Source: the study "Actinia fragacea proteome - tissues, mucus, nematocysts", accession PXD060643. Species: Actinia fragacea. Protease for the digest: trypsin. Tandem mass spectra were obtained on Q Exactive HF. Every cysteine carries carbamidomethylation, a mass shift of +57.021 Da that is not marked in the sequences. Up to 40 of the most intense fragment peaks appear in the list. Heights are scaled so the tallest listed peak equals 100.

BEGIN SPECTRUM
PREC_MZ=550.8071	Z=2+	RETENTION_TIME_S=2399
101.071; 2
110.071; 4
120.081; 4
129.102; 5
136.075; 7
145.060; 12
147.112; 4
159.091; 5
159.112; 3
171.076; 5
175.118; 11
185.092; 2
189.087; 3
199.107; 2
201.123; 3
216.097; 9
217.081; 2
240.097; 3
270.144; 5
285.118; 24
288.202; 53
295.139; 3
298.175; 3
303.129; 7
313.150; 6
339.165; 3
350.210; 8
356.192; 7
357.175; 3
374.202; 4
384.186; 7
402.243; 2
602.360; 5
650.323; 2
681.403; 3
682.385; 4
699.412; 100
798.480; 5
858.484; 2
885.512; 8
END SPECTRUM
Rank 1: SGASVPSILNR
Reliability: 99%
Alternative assignments: none
PTMs: none
Molecular formula: C46H81N15O16
Precursor mass error: +1.0 ppm
Explained intensity: 61%
Bond coverage: 7 of 10
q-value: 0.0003
Neutral mass: 1099.600 Da
Order taken from the database: S1-G2, S7-I8, L9-N10
Peaks accounted for:
y6	699.41
b4-H2O	285.12
b2	145.06
y1	175.12
b3	216.10
y8	885.51
y6²⁺	350.21
b4	303.13
b5-H2O	384.19
y5	602.36
y7	798.48
y6-NH3	682.39
int. PSI	298.18
y6-H2O	681.40
int. SI	201.12
y3	402.24
int. PS	185.09